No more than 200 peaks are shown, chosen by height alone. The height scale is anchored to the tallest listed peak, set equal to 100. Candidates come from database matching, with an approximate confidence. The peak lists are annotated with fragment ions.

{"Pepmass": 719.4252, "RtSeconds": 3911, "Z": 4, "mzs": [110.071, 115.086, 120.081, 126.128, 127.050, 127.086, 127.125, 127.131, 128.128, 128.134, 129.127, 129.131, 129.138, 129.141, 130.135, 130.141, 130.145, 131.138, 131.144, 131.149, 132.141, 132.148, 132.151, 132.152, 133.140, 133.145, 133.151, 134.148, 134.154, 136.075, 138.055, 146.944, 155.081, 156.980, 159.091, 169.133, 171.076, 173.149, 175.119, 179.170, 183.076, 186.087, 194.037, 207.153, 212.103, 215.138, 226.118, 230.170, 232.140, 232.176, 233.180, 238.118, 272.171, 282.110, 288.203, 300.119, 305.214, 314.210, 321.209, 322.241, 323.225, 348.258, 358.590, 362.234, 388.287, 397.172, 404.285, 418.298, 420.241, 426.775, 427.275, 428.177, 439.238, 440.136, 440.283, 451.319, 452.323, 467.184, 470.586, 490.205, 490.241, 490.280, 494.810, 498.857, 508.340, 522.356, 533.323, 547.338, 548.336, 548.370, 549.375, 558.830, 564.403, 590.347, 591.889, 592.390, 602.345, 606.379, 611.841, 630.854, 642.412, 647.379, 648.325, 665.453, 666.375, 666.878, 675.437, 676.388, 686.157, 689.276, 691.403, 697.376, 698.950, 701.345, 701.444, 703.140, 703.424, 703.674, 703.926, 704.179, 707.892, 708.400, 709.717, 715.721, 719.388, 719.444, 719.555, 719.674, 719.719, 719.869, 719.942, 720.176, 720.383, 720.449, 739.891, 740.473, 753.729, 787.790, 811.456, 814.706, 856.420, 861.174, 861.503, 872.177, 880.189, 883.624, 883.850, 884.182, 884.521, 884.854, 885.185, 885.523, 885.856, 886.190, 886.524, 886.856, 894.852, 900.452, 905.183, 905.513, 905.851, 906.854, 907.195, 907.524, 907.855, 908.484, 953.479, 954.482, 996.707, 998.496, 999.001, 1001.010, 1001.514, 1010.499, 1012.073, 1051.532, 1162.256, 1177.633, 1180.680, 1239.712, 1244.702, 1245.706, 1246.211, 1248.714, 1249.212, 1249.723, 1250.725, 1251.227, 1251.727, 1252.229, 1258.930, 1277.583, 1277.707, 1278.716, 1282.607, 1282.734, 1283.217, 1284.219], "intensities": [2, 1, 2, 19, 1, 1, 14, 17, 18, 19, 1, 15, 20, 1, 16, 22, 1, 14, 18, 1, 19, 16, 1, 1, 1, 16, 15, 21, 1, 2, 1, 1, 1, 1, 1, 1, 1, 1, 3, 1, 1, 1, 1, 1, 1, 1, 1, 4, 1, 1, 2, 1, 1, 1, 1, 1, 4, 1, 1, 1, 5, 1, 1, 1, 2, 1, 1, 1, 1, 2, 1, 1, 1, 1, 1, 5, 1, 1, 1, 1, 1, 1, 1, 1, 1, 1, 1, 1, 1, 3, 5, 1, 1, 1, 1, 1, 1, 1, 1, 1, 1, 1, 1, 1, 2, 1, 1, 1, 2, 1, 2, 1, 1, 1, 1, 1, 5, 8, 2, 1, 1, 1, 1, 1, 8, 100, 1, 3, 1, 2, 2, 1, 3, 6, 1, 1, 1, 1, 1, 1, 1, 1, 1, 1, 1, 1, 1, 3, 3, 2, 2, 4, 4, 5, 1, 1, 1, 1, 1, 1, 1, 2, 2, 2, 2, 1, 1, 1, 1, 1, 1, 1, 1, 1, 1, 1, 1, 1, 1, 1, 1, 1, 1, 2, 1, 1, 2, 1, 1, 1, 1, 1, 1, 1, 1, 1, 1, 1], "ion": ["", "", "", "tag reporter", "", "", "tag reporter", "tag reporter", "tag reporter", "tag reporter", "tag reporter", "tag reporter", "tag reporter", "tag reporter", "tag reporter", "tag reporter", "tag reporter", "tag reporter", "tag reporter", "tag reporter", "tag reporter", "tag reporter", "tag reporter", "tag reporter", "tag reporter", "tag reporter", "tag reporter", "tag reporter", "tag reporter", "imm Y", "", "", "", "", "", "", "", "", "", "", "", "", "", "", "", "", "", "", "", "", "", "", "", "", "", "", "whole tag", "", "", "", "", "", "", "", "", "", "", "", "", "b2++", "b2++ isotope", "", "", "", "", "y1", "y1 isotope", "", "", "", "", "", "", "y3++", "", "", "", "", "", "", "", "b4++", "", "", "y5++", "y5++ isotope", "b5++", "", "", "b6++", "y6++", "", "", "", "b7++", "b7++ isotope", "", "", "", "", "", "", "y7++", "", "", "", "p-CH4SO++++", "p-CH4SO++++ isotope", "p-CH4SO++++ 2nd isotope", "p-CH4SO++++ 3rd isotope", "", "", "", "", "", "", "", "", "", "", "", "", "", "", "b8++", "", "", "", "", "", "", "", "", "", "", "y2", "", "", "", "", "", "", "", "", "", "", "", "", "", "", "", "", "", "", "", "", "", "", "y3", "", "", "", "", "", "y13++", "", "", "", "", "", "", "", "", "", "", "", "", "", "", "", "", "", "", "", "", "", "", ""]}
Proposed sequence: (tmtpro)-K(tmtpro)DYTSGAM(ox)LTGELK(tmtpro)K(tmtpro)
Match confidence: 98%
Calculated monoisotopic mass: 2873.6679 Da | Intensity explained: 55% | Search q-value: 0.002 | Protein's organism: Homo sapiens | Measured neutral mass: 2873.672 Da | Residues whose order the peaks leave open: K1-D2, Y3-T4, G11-E12

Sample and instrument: The sample was prepared from Homo sapiens. Digestion was done with trypsin. Mass spectrometer: Orbitrap Exploris 480. Fragmentation method: HCD.